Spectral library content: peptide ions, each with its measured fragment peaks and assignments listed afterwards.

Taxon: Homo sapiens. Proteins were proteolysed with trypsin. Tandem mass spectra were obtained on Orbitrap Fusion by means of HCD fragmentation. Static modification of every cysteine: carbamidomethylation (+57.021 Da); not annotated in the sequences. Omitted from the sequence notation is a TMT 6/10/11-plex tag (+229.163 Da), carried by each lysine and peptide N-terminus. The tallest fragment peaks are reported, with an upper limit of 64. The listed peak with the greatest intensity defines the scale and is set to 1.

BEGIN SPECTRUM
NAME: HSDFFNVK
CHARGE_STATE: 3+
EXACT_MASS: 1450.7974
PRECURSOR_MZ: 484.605
Mass|Int.|ion
120.080|1.000|immonium F
141.102|0.012|
170.120|0.045|
173.149|0.014|
176.158|0.013|
184.117|0.052|b1 2+
186.124|0.026|
218.628|0.011|b2-H2O 2+
226.262|0.069|
226.290|0.012|
227.634|0.030|b2 2+
230.170|0.178|intact tag
235.109|0.011|
240.150|0.015|
248.178|0.015|
249.154|0.019|
261.186|0.011|
262.119|0.021|int. FN
267.149|0.024|
276.142|0.064|b3-H2O 2+
285.147|0.327|b3 2+
335.679|0.070|
339.235|0.022|a1
344.684|0.095|
349.680|0.013|b4-H2O 2+
358.680|0.060|b4 2+
359.187|0.016|
367.227|0.093|b1
375.271|0.021|
376.275|0.417|y1
386.258|0.013|
409.210|0.022|
418.217|0.025|
454.260|0.037|b2
457.330|0.012|y2-H2O
475.343|0.150|y2
497.304|0.012|
569.286|0.592|b3
572.359|0.093|y3-NH3
589.385|0.193|y3
600.353|0.035|
688.362|0.063|a4
716.355|0.163|b4
719.428|0.036|y4-NH3
736.454|0.032|y4
747.414|0.016|
835.444|0.015|
863.427|0.034|b5
932.431|0.011|
977.472|0.018|b6
END SPECTRUM
Conf.: 99%

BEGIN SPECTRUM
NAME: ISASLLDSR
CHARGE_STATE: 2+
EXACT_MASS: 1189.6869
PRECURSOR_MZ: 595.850
Mass|Int.|ion
136.075|0.176|
158.092|0.095|y1-NH3
173.149|0.020|
175.118|0.173|y1
175.155|0.020|
176.159|0.021|
186.153|0.017|
188.159|0.049|
201.085|0.017|
202.117|0.019|
226.255|0.069|
226.287|0.061|
227.112|0.022|
230.169|0.508|intact tag
244.139|0.030|y2-H2O
245.124|0.096|y2-NH3
248.181|0.022|
262.150|1.000|y2
269.667|0.021|
315.258|0.120|a1
341.180|0.049|
342.143|0.020|
343.253|0.152|b1
359.192|0.023|int. SASL
360.149|0.025|y3-NH3
367.226|0.025|
376.274|0.085|
377.703|0.018|
382.697|0.058|
391.702|0.063|
418.217|0.020|
430.284|0.072|b2
438.265|0.028|
487.302|0.023|
501.323|0.088|b3
502.317|0.017|
505.317|0.089|
566.319|0.022|
568.749|0.016|
570.340|0.037|b4-H2O
588.353|0.173|b4
618.402|0.056|
635.287|0.017|
659.377|0.019|
673.443|0.043|a5
681.347|0.060|
683.424|0.022|b5-H2O
690.379|0.025|y6
701.439|0.140|b5
782.396|0.036|
814.523|0.028|b6
830.422|0.020|
848.442|0.079|y8
853.434|0.028|
911.544|0.020|b7-H2O
929.550|0.197|b7
961.532|0.026|
1015.554|0.027|
1016.557|0.030|
1032.570|0.054|
1033.572|0.119|
1034.576|0.125|
1036.573|0.103|
1038.516|0.019|
END SPECTRUM
Conf.: 99%

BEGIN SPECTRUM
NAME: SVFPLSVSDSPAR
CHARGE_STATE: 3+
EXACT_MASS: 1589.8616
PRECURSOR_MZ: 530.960
Mass|Int.|ion
120.080|0.283|immonium F
141.103|0.049|int. PA-CO
158.092|0.033|y1-NH3
159.113|0.126|int. SV-CO
169.097|0.032|int. PA
175.118|0.133|y1
183.149|0.057|
187.107|0.042|int. SV
197.128|0.106|
201.123|0.028|int. LS
207.124|0.025|
215.139|0.034|
225.124|0.034|
226.270|0.120|
228.135|0.085|
229.123|0.024|
230.169|0.167|intact tag
238.627|0.027|
239.132|0.030|
248.180|0.039|
253.127|0.029|
280.164|0.097|
288.163|0.052|
302.661|0.026|
317.201|0.113|b1
326.181|0.145|y3-NH3
343.207|0.059|y3
343.254|0.030|
361.238|0.039|
376.275|0.057|
388.277|0.073|a2
413.226|0.061|
416.270|0.451|b2
430.239|0.402|y4
477.250|0.035|
504.243|0.260|
509.640|0.116|
518.338|0.046|
519.350|0.028|
535.345|0.108|a3
545.265|0.075|y5
562.334|0.055|
563.337|1.000|b3
575.312|0.074|
576.315|0.119|
603.310|0.219|
604.313|0.245|
605.309|0.093|
632.297|0.301|y6
675.393|0.024|
685.397|0.038|
686.896|0.039|
702.381|0.122|
703.382|0.176|
731.369|0.080|y7
745.477|0.034|a5
773.468|0.056|b5
774.482|0.033|
804.427|0.047|
818.395|0.173|y8
831.419|0.071|
832.420|0.214|
842.495|0.083|b6-H2O
860.497|0.038|b6
END SPECTRUM
Conf.: 99%

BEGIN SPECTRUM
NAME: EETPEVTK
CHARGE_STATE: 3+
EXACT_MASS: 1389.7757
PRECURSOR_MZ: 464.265
Mass|Int.|ion
145.060|0.056|
155.081|0.036|
158.093|0.042|
173.056|0.112|
173.128|0.038|
175.119|0.237|
176.159|0.038|
185.092|0.061|
188.160|0.040|
199.107|0.131|int. TP
213.086|0.041|
226.259|0.102|
226.290|0.043|
227.102|0.195|int. PE
230.170|0.625|intact tag
239.164|0.046|y2 2+
248.180|0.368|
256.092|0.048|
256.673|0.072|
257.160|0.039|
272.152|0.044|
278.668|0.081|
284.087|0.072|
309.119|0.040|
331.218|0.055|a1
344.212|0.149|y4-H2O 2+
346.739|0.065|
358.230|0.116|
359.209|0.172|b1
376.275|0.654|y1
429.303|0.038|
445.296|0.048|
455.290|0.044|
457.295|0.055|
459.315|0.044|y2-H2O
460.257|0.098|a2
473.293|0.050|
476.320|0.036|
477.322|1.000|y2
487.312|0.040|
488.253|0.460|b2
501.814|0.039|
515.815|0.066|
540.339|0.097|
545.272|0.140|
555.336|0.043|
556.328|0.292|
561.307|0.182|a3
566.360|0.038|
571.291|0.212|b3-H2O
573.353|0.078|
576.390|0.309|y3
583.388|0.088|
589.301|0.717|b3
592.350|0.092|
627.368|0.043|
653.417|0.164|
687.420|0.080|y4-H2O
697.428|0.043|
705.429|0.094|y4
768.471|0.057|
769.468|0.125|
787.405|0.172|a5
815.396|0.422|b5
END SPECTRUM
Conf.: 99%

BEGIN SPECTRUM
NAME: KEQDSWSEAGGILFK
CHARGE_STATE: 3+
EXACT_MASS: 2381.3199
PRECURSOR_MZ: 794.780
Mass|Int.|ion
120.081|0.061|immonium F
159.091|0.167|immonium W
173.149|0.064|
183.149|0.057|
217.082|0.051|int. SE
226.253|0.053|
226.286|0.066|
228.133|0.077|int. GGI
230.169|0.541|intact tag
248.181|0.043|
271.176|0.047|
325.187|0.062|
344.740|0.059|
358.738|0.098|b2 2+
376.275|0.480|y1
408.770|0.050|
422.767|0.060|b3 2+
431.774|0.064|
444.289|0.081|
479.780|0.075|
480.281|1.000|b4 2+
509.801|0.061|
514.792|0.063|b5-H2O 2+
523.344|0.605|y2
523.796|0.384|b5 2+
587.419|0.073|
593.833|0.067|
602.838|0.382|
607.832|0.057|b6-H2O 2+
616.836|0.241|b6 2+
636.426|0.577|y3
646.353|0.127|
651.345|0.207|b7-H2O 2+
660.351|0.283|b7 2+
701.870|0.055|
710.876|0.205|
715.869|0.155|b8-H2O 2+
724.873|0.479|b8 2+
749.511|0.091|y4
760.392|0.177|b9 2+
788.901|0.143|b10 2+
801.430|0.043|
803.414|0.079|
804.436|0.062|
805.436|0.069|
806.535|0.164|y5
816.917|0.046|
817.411|0.412|b11 2+
859.954|0.055|
863.552|0.370|y6
873.954|0.090|b12 2+
934.591|0.214|y7
959.556|0.168|b4
1018.589|0.048|a5
1046.592|0.132|b5
1047.571|0.063|
1063.633|0.117|y8
1112.604|0.071|
1113.109|0.106|
1150.659|0.155|y9
1319.690|0.048|b7
1423.775|0.066|y11
1448.742|0.056|b8
1633.824|0.064|b11
END SPECTRUM
Conf.: 99%